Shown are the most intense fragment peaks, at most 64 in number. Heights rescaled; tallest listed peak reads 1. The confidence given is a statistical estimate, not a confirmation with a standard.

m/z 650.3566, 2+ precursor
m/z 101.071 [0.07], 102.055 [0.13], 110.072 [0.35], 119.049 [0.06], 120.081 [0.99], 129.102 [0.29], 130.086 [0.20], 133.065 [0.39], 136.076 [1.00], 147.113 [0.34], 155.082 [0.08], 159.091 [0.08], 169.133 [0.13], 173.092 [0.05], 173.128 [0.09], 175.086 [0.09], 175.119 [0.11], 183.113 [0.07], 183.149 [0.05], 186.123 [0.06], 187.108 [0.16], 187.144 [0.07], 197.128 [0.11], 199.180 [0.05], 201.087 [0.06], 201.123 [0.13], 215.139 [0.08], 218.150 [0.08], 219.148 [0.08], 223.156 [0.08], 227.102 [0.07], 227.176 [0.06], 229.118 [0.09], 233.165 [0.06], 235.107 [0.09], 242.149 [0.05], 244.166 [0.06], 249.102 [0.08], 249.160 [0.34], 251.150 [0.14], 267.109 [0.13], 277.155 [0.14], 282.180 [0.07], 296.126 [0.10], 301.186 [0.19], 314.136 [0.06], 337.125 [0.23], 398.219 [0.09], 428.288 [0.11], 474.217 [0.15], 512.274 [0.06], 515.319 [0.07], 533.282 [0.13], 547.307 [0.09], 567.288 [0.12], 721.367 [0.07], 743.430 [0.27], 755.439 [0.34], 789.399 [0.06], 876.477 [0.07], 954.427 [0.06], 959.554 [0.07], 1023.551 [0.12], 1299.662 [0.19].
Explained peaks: 147.113 = y1+ | 218.150 = y2+ | 428.288 = y4+ | 515.319 = y5+ | 876.477 = y8+ | 1023.551 = y9+ | 512.274 = y9++ | 277.155 = b2+ | 129.102 = y1-H2O+ | 130.086 = y1-NH3+ | 201.123 = y2-NH3+ | 959.554 = y9-CH4SO+ | 249.160 = a2+ | 282.180 = int(PLA) | 120.081 = imm. F | 136.076 = imm. Y
Top hit: YIFTM[Oxidation]LSPLAK
Estimated confidence: near certain, 99%
Modifications: oxidation on M5
Calculated monoisotopic mass: 1298.6944 Da
Precursor error: +3.2 ppm
Explained intensity: 43%
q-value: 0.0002
Protein's organism: Danio rerio

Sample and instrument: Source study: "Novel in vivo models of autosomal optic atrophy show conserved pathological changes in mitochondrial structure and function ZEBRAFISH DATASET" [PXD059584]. Sample from Danio rerio. Conditions of this sample: material: larval heads. Proteolysis was carried out with trypsin. Measured on Q Exactive. Multiply charged fragments may be listed at their singly charged m/z, since the data were charge-deconvoluted.